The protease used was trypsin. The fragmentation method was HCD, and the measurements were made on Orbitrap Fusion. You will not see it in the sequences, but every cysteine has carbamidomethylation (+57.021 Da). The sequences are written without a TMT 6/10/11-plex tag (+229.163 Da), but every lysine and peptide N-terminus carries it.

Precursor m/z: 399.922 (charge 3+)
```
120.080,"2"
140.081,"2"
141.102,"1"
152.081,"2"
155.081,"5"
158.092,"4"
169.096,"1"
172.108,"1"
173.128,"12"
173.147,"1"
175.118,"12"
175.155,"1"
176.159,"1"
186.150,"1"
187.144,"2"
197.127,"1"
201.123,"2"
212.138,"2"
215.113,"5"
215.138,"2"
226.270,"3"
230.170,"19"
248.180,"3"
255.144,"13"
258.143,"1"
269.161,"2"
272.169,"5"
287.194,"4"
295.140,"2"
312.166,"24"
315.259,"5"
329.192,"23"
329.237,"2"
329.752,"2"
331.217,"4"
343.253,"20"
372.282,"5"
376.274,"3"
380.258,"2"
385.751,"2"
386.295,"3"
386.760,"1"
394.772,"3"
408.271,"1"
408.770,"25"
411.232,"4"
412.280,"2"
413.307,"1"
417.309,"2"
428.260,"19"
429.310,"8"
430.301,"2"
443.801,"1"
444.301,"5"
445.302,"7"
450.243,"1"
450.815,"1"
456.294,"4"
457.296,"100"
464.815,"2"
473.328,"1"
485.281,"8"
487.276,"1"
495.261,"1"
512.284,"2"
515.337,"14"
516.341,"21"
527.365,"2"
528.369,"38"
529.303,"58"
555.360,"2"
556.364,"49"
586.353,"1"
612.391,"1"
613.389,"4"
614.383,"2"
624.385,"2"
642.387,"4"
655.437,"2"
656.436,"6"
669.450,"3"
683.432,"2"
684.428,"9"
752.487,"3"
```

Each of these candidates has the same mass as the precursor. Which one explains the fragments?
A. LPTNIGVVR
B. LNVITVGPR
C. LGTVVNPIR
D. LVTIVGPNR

Answer: B, LNVITVGPR. Matched b and y ions stand at 3 for A, 10 for B, 3 for C and 3 for D.

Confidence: 99%
Fragment matches: 155.08 -> internal GP, 158.09 -> y1-NH3, 173.13 -> internal TV-CO, 175.12 -> y1, 187.14 -> internal IT-CO, 197.13 -> internal IT-H2O, 201.12 -> internal TV, 215.14 -> internal IT, 230.17 -> tag ion, 255.14 -> y2-NH3, 258.14 -> internal TVG, 272.17 -> y2, 312.17 -> y3-NH3, 315.26 -> a1, 329.19 -> y3, 343.25 -> b1, 411.23 -> y4-NH3, 428.26 -> y4, 457.30 -> b2, 512.28 -> y5-NH3, 528.37 -> a3, 529.30 -> y5, 556.36 -> b3, 624.39 -> y6-H2O, 642.39 -> y6, 669.45 -> b4, 752.49 -> b5-H2O